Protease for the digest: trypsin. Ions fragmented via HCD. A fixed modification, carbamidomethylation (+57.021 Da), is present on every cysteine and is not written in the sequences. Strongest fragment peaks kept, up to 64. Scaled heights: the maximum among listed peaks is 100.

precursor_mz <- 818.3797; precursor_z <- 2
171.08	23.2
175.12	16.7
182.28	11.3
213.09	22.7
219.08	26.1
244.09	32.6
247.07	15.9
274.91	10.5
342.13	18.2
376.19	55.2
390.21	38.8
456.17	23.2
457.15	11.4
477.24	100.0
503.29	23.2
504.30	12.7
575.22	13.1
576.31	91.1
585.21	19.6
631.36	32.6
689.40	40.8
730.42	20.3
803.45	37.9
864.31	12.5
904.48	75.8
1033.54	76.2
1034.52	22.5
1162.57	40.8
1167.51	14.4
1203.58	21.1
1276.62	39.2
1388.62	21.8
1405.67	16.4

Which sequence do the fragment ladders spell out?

For precursor m/z 818.3797 and charge 2+: neutral mass 1634.745 Da.

In the y series, reading runs from the C-terminus and begins at water plus a proton (19.018):
y1 175.12: +156.10 = R
y ion 376.19: +201.07 = a gap that may be N + S (this step gives no order)
y ion 477.24: +101.05 = T
y ion 576.31: +99.07 = V
y ion 689.40: +113.09 = L/I
y ion 803.45: +114.05 = N
y ion 904.48: +101.03 = T
y ion 1033.54: +129.06 = E
y ion 1162.57: +129.03 = E
y ion 1276.62: +114.05 = N
y ion 1405.67: +129.05 = E
MH+ - last y ion: 230.08 = a gap that may be E + T (this step gives no order)

What the steps support is (230.08 Da)ENEETNLVT(201.07 Da)R; they leave the rest open. L stands for leucine or isoleucine, which have the same mass.

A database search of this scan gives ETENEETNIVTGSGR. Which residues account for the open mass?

Gap 230.08 -> ET (230.090)
Gap 201.07 -> GSG (201.075)
The peptide's calculated mass is 1634.738 Da.

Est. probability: 99%
Annotation: 175.12 [y1], 213.09 [b2-18], 244.09 [int EN], 342.13 [b3-18], 376.19 [y4], 456.17 [b4-18], 457.15 [b4-17], 477.24 [y5], 576.31 [y6], 585.21 [b5-18], 689.40 [y7], 803.45 [y8], 904.48 [y9], 1033.54 [y10], 1162.57 [y11], 1276.62 [y12], 1388.62 [y13-17], 1405.67 [y13]